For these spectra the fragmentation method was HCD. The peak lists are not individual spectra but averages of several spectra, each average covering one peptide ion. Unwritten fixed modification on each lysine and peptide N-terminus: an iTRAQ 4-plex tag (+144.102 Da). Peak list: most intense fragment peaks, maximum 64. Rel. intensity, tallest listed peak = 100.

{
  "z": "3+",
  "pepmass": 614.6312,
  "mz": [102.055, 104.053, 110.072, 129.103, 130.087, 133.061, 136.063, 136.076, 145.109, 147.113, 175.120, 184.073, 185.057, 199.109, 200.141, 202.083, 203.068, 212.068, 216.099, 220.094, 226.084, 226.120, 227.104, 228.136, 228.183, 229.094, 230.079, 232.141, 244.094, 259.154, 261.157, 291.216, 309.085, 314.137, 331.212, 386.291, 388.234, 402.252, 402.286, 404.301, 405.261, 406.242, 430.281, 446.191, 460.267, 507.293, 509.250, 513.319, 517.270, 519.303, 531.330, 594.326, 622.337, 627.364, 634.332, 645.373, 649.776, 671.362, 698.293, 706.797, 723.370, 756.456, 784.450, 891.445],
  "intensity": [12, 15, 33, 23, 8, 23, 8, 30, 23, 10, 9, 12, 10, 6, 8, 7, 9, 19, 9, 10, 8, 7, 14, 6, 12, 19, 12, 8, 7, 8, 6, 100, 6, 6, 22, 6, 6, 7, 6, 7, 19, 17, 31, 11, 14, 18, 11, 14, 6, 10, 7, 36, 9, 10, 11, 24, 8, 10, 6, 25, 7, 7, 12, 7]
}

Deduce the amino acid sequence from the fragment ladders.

Precursor at m/z 614.6312 and 3+, hence neutral mass 1840.872 Da.

y ladder as read from the C-terminus, with water plus a proton (19.018) as the base:
y1 291.216: +272.198 = K(+144.10)
y2 406.242: +115.026 = D
y3 507.293: +101.051 = T
y4 594.326: +87.033 = S
y5 723.370: +129.044 = E
From the final y ion to the whole peptide (MH+): 1118.51 = unidentified residues

The b ladder begins at 1.007 (a proton) and is read from the N-terminus:
b1 232.141: +231.134 = S with the terminal +144.10
b2 331.212: +99.071 = V
b3 430.281: +99.069 = V
b4 531.330: +101.049 = T
b5 645.373: +114.043 = N
b7 891.445: +246.072 = perhaps D + M (order unknown)

Given the precursor mass, the b ion at 891.445 and the y ion at 723.370 break bonds that are 228.07 apart: possibly N + N

From these steps alone: SVVTN[246.072 Da][228.07 Da]ESTDK.

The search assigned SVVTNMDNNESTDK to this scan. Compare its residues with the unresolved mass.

The gap of 246.072 is MD, calculated 246.067.
The gap of 228.07 is NN, calculated 228.086.
Its calculated mass is 1840.872 Da, and the precursor gives 1840.872.

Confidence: 0.99
Marked peaks: 291.216 y1+ | 406.242 y2+ | 507.293 y3+ | 594.326 y4+ | 723.370 y5+ | 232.141 b1+ | 331.212 b2+ | 430.281 b3+ | 531.330 b4+ | 645.373 b5+ | 891.445 b7+ | 388.234 y2-H2O+ | 698.293 y11-NH3++ | 513.319 b4-H2O+ | 627.364 b5-H2O+ | 402.286 a3+ | 202.083 int(DN-CO) | 216.099 int(TN) | 226.084 int(NE-H2O) | 229.094 int(NN) | 230.079 int(DN) | 244.094 int(NE) | 102.055 E immonium | 104.053 M immonium | 145.109 cleaved tag